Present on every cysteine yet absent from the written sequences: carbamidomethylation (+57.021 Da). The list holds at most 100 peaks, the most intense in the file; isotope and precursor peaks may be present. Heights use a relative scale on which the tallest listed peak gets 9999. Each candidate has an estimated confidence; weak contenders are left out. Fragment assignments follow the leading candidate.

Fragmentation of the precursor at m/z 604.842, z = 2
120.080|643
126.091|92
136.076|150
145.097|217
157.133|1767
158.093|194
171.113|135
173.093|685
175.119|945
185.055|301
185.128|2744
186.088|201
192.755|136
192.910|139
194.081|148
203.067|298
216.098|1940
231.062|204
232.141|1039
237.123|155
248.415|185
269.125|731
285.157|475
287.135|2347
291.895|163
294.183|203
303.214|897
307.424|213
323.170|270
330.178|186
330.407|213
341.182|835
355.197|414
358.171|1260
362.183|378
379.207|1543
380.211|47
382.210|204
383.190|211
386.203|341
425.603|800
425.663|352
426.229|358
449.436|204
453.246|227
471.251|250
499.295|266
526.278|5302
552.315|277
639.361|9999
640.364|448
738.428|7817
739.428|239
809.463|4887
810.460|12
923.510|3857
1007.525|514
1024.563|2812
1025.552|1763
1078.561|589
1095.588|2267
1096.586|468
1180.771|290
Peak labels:
120.080,imm F
145.097,internal AT-CO
157.133,a2
158.093,y1-NH3
171.113,internal AV
173.093,internal AT
175.119,y1
185.128,b2
186.088,internal NA
216.098,internal TN
232.141,y2
269.125,internal ATN-H2O
285.157,internal NAV
287.135,internal ATN
358.171,internal ATNA
362.183,y3-NH3
379.207,y3
380.211,y3 13C
382.210,b4-H2O
383.190,b4-NH3
386.203,internal TNAV
453.246,b5-H2O
471.251,b5
526.278,y4
552.315,b6-H2O
639.361,y5
640.364,y5 13C
738.428,y6
739.428,y6 13C
809.463,y7
810.460,y7 13C
923.510,y8
1007.525,y9-NH3
1024.563,y9
1078.561,y10-NH3
1095.588,y10
1096.586,y10 13C
Possible peptides:
- IATNAVLFFGR - near certain
Molecular formula: C57H89N15O14 | Theoretical neutral mass: 1207.6713 Da | Explained intensity: 86% | Neutral mass: 1207.669 Da | Termini: one end was not made by the enzyme | Stretches of unproven order: none

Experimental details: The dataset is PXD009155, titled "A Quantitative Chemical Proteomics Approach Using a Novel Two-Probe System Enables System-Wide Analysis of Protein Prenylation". The study covers Homo sapiens and Mus musculus. The enzyme used for digestion was trypsin. Mass spectrometer: Q Exactive.